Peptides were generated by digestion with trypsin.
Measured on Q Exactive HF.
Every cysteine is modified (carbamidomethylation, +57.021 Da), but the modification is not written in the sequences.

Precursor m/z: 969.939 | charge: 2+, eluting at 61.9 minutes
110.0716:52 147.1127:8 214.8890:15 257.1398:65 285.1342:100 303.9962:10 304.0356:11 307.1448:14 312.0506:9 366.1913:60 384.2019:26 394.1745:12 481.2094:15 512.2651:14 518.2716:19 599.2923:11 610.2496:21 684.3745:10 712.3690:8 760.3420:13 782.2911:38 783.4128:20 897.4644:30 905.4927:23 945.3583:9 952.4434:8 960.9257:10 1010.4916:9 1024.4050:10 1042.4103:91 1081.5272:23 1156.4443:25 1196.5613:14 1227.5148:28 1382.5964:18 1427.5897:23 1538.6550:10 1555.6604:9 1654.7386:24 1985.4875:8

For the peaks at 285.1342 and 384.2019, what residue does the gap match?
The step is 99.0677; valine (V) has residue mass 99.0684 and matches it.

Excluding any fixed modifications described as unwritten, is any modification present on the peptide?
No modification to report.

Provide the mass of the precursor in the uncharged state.
The m/z less the proton mass (1.00728), all multiplied by 2, is 1937.863 Da.

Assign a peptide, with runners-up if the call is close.
HFVQSLANPYGDESSCK [0.99]

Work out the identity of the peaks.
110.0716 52 Imm-H
147.1127 8 y1
214.8890 15 unknown
257.1398 65 a2
285.1342 100 b2
303.9962 10 unknown
304.0356 11 unknown
307.1448 14 y2
312.0506 9 unknown
366.1913 60 b3-H2O
384.2019 26 b3
394.1745 12 y3
481.2094 15 y4
512.2651 14 b4
518.2716 19 unknown
599.2923 11 b5
610.2496 21 y5
684.3745 10 unknown
712.3690 8 b6
760.3420 13 unknown
782.2911 38 y7
783.4128 20 b7
897.4644 30 b8
905.4927 23 unknown
945.3583 9 y8
952.4434 8 unknown
960.9257 10 precursor-H2O 2+
1010.4916 9 unknown
1024.4050 10 y9-H2O
1042.4103 91 y9
1081.5272 23 unknown
1156.4443 25 y10
1196.5613 14 b11-H2O
1227.5148 28 y11
1382.5964 18 unknown
1427.5897 23 y13
1538.6550 10 y14-NH3
1555.6604 9 y14
1654.7386 24 y15
1985.4875 8 unknown

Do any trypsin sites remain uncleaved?
The peptide contains none.

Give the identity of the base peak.
The signal at m/z 285.1342 corresponds to b2, namely the first 2 residues (HF), charge 1+.